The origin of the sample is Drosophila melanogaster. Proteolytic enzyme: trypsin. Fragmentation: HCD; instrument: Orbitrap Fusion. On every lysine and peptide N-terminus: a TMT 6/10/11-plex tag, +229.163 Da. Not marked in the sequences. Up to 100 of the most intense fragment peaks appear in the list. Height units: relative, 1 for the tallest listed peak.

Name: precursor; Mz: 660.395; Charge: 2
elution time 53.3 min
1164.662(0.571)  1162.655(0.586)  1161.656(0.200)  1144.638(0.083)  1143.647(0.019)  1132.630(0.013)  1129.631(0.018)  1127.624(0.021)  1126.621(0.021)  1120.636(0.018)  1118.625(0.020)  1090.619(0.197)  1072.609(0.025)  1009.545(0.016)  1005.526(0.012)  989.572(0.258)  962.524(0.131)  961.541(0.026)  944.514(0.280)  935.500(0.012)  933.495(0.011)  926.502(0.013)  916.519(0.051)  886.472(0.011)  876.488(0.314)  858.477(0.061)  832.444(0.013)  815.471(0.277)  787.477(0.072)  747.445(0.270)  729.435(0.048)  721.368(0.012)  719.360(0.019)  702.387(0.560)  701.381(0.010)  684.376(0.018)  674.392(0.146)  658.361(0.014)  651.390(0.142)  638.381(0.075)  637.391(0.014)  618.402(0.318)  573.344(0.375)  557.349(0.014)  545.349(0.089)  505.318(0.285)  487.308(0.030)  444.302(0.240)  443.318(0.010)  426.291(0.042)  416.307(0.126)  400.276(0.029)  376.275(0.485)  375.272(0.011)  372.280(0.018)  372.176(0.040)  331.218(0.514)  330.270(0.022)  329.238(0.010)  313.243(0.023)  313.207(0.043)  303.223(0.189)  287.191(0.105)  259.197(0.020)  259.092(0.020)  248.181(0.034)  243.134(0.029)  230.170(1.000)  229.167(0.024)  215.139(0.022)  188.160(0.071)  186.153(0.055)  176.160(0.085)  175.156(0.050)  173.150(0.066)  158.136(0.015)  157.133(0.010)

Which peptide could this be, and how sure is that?
TIEELEK
Confidence: high

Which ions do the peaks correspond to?
230.170 = intact tag, 702.387 = b4, 331.218 = b1, 376.275 = y1, 573.344 = b3, 618.402 = y3, 876.488 = y5, 505.318 = y2, 944.514 = b6, 815.471 = b5, 747.445 = y4, 989.572 = y6, 444.302 = b2, 303.223 = a1, 674.392 = a4, 651.390 = p-H2O(2+), 416.307 = a2, 545.349 = a3, 787.477 = a5, 858.477 = y5-H2O, 916.519 = a6, 729.435 = y4-H2O, 426.291 = b2-H2O, 372.176 = internal IEE, 487.308 = y2-H2O, 243.134 = internal IE, 215.139 = internal IE-CO, 259.092 = internal EE, 684.376 = b4-H2O, 926.502 = b6-H2O

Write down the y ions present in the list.
y1, y2, y3, y4, y5 and y6.

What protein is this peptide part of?
Glycerol-3-phosphate dehydrogenase [NAD(+)], cytoplasmic (Gpdh1, P13706), residues 284 to 290; the same sequence is also encoded elsewhere (other genes: 1).